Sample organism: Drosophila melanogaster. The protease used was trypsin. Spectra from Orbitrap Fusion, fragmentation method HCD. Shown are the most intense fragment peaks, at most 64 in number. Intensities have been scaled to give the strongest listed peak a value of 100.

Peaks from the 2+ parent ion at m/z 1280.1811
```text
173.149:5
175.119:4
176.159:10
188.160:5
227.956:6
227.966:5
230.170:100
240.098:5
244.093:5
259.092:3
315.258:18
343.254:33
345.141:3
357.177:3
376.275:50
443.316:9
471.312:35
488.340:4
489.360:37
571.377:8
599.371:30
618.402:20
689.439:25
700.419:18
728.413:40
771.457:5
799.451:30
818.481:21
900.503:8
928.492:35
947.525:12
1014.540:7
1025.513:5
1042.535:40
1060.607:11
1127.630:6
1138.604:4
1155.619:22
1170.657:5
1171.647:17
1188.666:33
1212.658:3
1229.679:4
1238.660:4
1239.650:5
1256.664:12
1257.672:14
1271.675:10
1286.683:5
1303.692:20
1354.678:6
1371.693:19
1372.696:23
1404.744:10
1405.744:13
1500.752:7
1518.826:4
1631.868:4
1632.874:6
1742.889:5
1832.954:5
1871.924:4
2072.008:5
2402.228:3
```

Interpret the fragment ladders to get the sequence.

Given a precursor m/z of 1280.1811 and a charge of 2+, the neutral mass equals 2558.348 Da.

Beginning at water plus a proton (19.018), read the y ions from the C-terminus:
y1 376.275: +357.257 = K(+229.16)
y2 489.360: +113.085 = L/I
y3 618.402: +129.042 = E
y4 689.439: +71.037 = A
y5 818.481: +129.042 = E
y6 947.525: +129.044 = E
y7 1060.607: +113.082 = L/I
y8 1188.666: +128.059 = Q
y9 1303.692: +115.026 = tentatively D
y10 1404.744: +101.052 = T
y12 1631.868: +227.124 = possibly A + R, or L/I + N, or Q + V
Final y -> MH+: 927.49 = an unread stretch

Take a proton (1.007) as the start and read the b series from the N-terminus:
b1 343.254: +342.247 = L/I with the terminal +229.16
b2 471.312: +128.058 = Q
b3 599.371: +128.059 = Q
b4 728.413: +129.042 = E
b5 799.451: +71.038 = A
b6 928.492: +129.041 = E
b7 1042.535: +114.043 = N
b8 1155.619: +113.084 = L/I
b9 1256.664: +101.045 = T
b10 1371.693: +115.029 = tentatively D

Putting the steps together: (tmt)-LQQEAENLT<gap 115.029>QLEEAELK(tmt). This is not a full sequence. Mass does not tell L from I, so L stands for either.

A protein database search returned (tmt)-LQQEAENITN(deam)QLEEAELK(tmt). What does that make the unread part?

115.029 = N(deam) (calculated 115.027)
Calculated mass 2558.348 Da; observed 2558.348 Da.

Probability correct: 99%
Peak assignments: 230.17 is intact tag, 244.09 is int. EN, 259.09 is int. EE, 315.26 is a1, 343.25 is b1, 345.14 is int. TN(deam)Q, 357.18 is int. ENI, 376.28 is y1, 443.32 is a2, 471.31 is b2, 489.36 is y2, 571.38 is a3, 599.37 is b3, 618.40 is y3, 689.44 is y4, 700.42 is a4, 728.41 is b4, 771.46 is a5, 799.45 is b5, 818.48 is y5, 900.50 is a6, 928.49 is b6, 947.53 is y6, 1014.54 is a7, 1025.51 is b7-NH3, 1042.54 is b7, 1060.61 is y7, 1127.63 is a8, 1155.62 is b8, 1170.66 is y8-H2O, 1171.65 is y8-NH3, 1188.67 is y8, 1238.66 is b9-H2O, 1239.65 is b9-NH3, 1256.66 is b9, 1257.67 is b9 isotope, 1271.68 is parent-NH3^2+, 1303.69 is y9, 1354.68 is b10-NH3, 1371.69 is b10, 1372.70 is b10 isotope, 1404.74 is y10, 1405.74 is y10 isotope, 1631.87 is y12, 1632.87 is y12 isotope, 1742.89 is y13-H2O, 2072.01 is y16-NH3